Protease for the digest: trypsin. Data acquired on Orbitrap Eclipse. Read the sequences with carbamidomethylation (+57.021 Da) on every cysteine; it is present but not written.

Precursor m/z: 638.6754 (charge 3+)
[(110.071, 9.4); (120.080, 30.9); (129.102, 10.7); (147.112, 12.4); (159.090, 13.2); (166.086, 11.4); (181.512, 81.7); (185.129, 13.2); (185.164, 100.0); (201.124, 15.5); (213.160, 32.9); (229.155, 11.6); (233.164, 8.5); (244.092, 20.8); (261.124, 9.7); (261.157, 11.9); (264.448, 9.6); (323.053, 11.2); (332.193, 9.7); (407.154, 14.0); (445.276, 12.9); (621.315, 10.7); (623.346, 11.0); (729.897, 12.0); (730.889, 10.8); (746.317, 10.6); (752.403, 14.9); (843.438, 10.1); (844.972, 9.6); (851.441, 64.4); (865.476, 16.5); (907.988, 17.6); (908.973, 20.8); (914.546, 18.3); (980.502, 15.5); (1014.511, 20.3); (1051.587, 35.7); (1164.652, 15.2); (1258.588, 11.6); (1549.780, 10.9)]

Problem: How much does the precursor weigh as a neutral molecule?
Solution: 1913.004 Da. Working: subtract the proton mass 1.00728 from the m/z, then multiply by 3.

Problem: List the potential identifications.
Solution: VIDQYMLHLLQDLANK
How sure: high, 99%

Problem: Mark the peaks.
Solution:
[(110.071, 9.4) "imm H"; (120.080, 30.9) "?"; (129.102, 10.7) "y1-H2O"; (147.112, 12.4) "y1"; (159.090, 13.2) "?"; (166.086, 11.4) "?"; (181.512, 81.7) "?"; (185.129, 13.2) "int. LA"; (185.164, 100.0) "a2"; (201.124, 15.5) "?"; (213.160, 32.9) "b2"; (229.155, 11.6) "?"; (233.164, 8.5) "?"; (244.092, 20.8) "int. DQ"; (261.124, 9.7) "?"; (261.157, 11.9) "y2"; (264.448, 9.6) "?"; (323.053, 11.2) "?"; (332.193, 9.7) "y3"; (407.154, 14.0) "int. DQY"; (445.276, 12.9) "y4"; (621.315, 10.7) "?"; (623.346, 11.0) "?"; (729.897, 12.0) "y12 2+"; (730.889, 10.8) "?"; (746.317, 10.6) "?"; (752.403, 14.9) "?"; (843.438, 10.1) "?"; (844.972, 9.6) "?"; (851.441, 64.4) "y14 2+"; (865.476, 16.5) "?"; (907.988, 17.6) "y15 2+"; (908.973, 20.8) "?"; (914.546, 18.3) "y8"; (980.502, 15.5) "?"; (1014.511, 20.3) "?"; (1051.587, 35.7) "y9"; (1164.652, 15.2) "y10"; (1258.588, 11.6) "?"; (1549.780, 10.9) "?"]

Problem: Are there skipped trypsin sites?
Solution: Count: 0.

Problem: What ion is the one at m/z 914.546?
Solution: The annotation at m/z 914.546 is y8, which stands for the last 8 residues (LLQDLANK), charge 1+.

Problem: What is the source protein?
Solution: Isoleucine--tRNA ligase, mitochondrial (IARS2, Q9NSE4), residues 754 to 769.